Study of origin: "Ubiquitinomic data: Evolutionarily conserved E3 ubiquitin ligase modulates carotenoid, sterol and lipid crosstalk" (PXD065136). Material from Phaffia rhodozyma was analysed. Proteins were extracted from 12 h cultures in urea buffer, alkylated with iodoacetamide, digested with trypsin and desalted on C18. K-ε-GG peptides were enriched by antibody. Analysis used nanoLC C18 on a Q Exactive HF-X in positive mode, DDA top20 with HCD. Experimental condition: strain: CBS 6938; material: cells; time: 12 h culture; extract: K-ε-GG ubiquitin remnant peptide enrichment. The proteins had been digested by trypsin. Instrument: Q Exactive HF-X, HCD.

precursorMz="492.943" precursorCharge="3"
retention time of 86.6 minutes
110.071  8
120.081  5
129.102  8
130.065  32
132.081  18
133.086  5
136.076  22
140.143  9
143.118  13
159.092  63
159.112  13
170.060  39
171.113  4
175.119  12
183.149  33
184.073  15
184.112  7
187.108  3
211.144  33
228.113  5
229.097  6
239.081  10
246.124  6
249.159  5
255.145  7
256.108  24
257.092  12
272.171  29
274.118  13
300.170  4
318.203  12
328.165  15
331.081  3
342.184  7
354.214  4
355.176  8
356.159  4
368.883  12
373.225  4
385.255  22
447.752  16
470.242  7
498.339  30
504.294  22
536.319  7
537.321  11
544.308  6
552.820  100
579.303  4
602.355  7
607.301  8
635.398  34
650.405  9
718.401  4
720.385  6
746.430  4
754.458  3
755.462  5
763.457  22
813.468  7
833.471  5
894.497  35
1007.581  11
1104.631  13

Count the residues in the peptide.
12 residues long.

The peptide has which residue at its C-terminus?
That is arginine (R).

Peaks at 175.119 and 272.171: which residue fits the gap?
The step is 97.052; proline (P) has residue mass 97.053 and matches it.

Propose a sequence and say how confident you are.
WSVPLMQHLLPR
Est. probability: 0.99

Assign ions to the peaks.
175.119 -> y1 | 272.171 -> y2 | 385.255 -> y3 | 498.339 -> y4 | 635.398 -> y5 | 318.203 -> y5++ | 763.457 -> y6 | 894.497 -> y7 | 447.752 -> y7++ | 1007.581 -> y8 | 504.294 -> y8++ | 1104.631 -> y9 | 552.820 -> y9++ | 368.883 -> y9+++ | 602.355 -> y10++ | 274.118 -> b2 | 470.242 -> b4 | 255.145 -> y2-NH3 | 746.430 -> y6-NH3 | 544.308 -> y9-NH3++ | 256.108 -> b2-H2O | 355.176 -> b3-H2O | 246.124 -> a2 | 159.112 -> int(SV-CO) | 183.149 -> int(PL-CO) | 187.108 -> int(SV) | 211.144 -> int(PL) | 342.184 -> int(PLM) | 607.301 -> int(PLMQH) | 720.385 -> int(PLMQHL) | 110.071 -> H immonium | 159.092 -> W immonium